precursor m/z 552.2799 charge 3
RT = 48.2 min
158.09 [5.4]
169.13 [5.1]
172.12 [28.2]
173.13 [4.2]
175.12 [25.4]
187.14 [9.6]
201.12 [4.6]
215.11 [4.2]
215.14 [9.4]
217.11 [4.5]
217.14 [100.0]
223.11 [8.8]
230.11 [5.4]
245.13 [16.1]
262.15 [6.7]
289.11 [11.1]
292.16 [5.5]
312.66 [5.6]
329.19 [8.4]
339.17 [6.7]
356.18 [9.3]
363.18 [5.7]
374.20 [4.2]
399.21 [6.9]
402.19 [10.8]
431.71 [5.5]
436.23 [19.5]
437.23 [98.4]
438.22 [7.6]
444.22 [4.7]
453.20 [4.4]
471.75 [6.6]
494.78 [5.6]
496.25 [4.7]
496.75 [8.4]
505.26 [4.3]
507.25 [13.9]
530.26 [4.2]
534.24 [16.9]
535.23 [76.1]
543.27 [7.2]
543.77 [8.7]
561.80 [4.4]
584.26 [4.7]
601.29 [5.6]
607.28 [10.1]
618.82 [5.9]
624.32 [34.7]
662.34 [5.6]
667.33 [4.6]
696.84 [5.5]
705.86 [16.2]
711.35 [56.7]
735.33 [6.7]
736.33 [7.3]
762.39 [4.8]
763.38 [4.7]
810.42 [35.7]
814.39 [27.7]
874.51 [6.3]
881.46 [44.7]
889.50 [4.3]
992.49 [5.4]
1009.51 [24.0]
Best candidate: MLSSNLQAVSPQHSR
How sure: 99%
Modified residues: none; Molecular formula: C68H115N23O23S; Calculated mass: 1653.8257 Da; Matched intensity: 50%; Cleavages seen: 13 of 14; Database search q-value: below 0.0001; From protein: Mitochondrial antiviral-signaling protein (Mavs, G3H421); Neutral mass: 1653.818 Da
Ions assigned: y1 at 175.12, y2 at 262.15, y3 at 399.21, y5 at 624.32, y5^2 at 312.66, y6 at 711.35, y6^2 at 356.18, y7 at 810.42, y8 at 881.46, y9 at 1009.51, y9^2 at 505.26, y10^2 at 561.80, y11^2 at 618.82, y12^2 at 662.34, y13^2 at 705.86, y14^2 at 762.39, b2 at 245.13, y1-NH3 at 158.09, y9-NH3 at 992.49, y9-H2O^2 at 496.25, y9-NH3^2 at 496.75, y13-H2O^2 at 696.84, a2 at 217.14, int LS-CO at 173.13, int LS at 201.12, int SSN at 289.11, int LSSN at 402.19

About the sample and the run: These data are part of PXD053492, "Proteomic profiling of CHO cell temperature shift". Sample: Cricetulus griseus. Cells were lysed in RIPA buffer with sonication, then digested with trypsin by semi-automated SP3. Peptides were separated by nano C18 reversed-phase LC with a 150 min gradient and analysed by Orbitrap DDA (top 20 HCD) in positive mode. Experimental condition: strain: CHO-K1 (monoclonal antibody producing); material: cells; medium: SFM-II; treatment: 37 °C (no shift). Protease for the digest: trypsin. Peptides were fragmented with HCD and the spectra were recorded on Orbitrap Eclipse.